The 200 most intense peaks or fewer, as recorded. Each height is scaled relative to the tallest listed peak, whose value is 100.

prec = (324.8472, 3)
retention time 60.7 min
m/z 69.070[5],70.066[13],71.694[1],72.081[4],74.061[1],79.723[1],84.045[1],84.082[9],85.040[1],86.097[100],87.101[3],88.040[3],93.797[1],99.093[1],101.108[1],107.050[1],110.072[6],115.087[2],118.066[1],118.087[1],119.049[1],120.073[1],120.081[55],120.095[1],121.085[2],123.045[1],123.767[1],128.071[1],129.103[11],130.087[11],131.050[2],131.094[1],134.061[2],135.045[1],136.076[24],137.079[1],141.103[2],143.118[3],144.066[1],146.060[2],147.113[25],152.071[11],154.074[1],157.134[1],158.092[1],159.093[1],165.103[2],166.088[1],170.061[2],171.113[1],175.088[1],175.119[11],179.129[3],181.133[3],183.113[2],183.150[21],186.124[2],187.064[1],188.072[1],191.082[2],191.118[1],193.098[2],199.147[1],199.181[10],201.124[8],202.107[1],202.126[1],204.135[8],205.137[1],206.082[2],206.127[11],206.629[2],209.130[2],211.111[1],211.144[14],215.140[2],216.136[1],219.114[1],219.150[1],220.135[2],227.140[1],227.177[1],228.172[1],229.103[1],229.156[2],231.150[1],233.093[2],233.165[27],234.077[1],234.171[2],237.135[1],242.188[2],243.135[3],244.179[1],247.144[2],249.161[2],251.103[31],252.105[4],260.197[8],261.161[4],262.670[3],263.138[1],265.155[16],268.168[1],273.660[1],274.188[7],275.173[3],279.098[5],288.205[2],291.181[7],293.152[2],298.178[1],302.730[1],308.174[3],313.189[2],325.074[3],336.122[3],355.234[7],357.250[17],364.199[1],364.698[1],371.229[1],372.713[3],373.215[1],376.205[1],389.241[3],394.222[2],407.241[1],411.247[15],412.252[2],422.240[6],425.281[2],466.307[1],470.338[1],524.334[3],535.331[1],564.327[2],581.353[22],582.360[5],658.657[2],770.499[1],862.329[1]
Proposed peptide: IDYGIHVR (confident)
Formula: C44H69N13O12
Monoisotopic mass: 971.5189 Da
Explained intensity: 37%
Species: Caenorhabditis elegans
Order not shown by the fragments: I1-D2
Peak labels: 72.081 Imm-V, 86.097 Imm-L/I, 87.101 Imm-L/I isotope, 88.040 Imm-D, 110.072 Imm-H, 136.076 Imm-Y, 137.079 Imm-Y isotope, 158.092 y1-NH3, 175.119 y1, 201.124 a2, 202.126 a2 isotope, 206.127 y3++, 206.629 y3++ isotope, 211.111 b2-H2O, 262.670 y4++, 274.188 y2, 291.181 y5++, 308.174 GIH internal, 336.122 DYG internal, 364.199 y6-NH3++, 364.698 y6-NH3++ isotope, 372.713 y6++, 373.215 y6++ isotope, 394.222 y3-NH3, 407.241 GIHV internal, 411.247 y3, 412.252 y3 isotope, 524.334 y4, 564.327 y5-NH3, 581.353 y5, 582.360 y5 isotope

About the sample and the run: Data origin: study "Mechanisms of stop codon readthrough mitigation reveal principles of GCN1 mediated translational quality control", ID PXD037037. Species listed for the study: Caenorhabditis elegans and Homo sapiens. The enzyme used for digestion was trypsin. Measured on Q Exactive HF (HCD).